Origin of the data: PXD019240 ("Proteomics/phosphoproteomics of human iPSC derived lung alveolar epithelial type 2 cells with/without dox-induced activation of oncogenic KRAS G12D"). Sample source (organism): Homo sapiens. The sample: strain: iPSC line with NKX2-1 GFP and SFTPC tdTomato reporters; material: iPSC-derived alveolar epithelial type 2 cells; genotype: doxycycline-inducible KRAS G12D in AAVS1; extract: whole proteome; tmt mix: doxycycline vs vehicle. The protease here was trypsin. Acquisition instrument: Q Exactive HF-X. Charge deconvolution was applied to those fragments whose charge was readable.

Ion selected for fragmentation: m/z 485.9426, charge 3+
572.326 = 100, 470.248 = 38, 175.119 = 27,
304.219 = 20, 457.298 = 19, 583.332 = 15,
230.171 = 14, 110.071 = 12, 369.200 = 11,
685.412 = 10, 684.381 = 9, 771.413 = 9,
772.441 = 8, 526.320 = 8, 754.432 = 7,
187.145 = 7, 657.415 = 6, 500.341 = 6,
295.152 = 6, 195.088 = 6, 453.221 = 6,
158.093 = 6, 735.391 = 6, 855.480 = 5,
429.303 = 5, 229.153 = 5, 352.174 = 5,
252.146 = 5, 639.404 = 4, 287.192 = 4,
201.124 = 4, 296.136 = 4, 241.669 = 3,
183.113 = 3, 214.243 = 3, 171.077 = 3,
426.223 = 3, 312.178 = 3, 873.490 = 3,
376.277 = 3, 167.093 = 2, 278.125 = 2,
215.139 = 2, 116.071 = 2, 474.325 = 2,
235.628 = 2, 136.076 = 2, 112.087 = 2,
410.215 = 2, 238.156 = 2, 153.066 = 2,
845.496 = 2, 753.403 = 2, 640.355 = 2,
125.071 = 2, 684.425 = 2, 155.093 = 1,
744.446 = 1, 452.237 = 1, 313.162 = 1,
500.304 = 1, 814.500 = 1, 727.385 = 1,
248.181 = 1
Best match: [+229.1629]-GK[+42.0106]DISTITGHR
Match confidence: 0.90
Other contenders: none in contention
Modified residues: a TMT 6/10/11-plex tag on the N-terminus and acetylation on K2
Share of listed intensity explained: 81%
Protein: Remodeling and spacing factor 1 (RSF1, Q96T23)
Organism: Homo sapiens
Residues whose order the peaks leave open: none
Fragment assignments:
- H immonium, 110.071
- R-NH3 immonium, 112.087
- y_1-NH3, 158.093
- internal GH-CO, 167.093
- y_1, 175.119
- internal IS-H2O, 183.113
- internal TI-CO, 187.145
- internal GH, 195.088
- internal IS, 201.124
- internal TI, 215.139
- b_2²⁺, 229.153
- intact tag, 230.171
- y_4²⁺, 235.628
- internal TGH-H2O, 278.125
- b_1, 287.192
- y_2-NH3, 295.152
- internal TGH, 296.136
- y_2, 312.178
- y_3-NH3, 352.174
- y_3, 369.200
- a_2, 429.303
- y_4-H2O, 452.237
- y_4-NH3, 453.221
- b_2, 457.298
- y_4, 470.248
- b_3, 572.326
- y_5, 583.332
- a_4, 657.415
- y_6, 684.381
- b_4, 685.412
- a_5, 744.446
- y_7-H2O, 753.403
- b_5-H2O, 754.432
- y_7, 771.413
- b_5, 772.441
- a_6, 845.496
- b_6-H2O, 855.480
- b_6, 873.490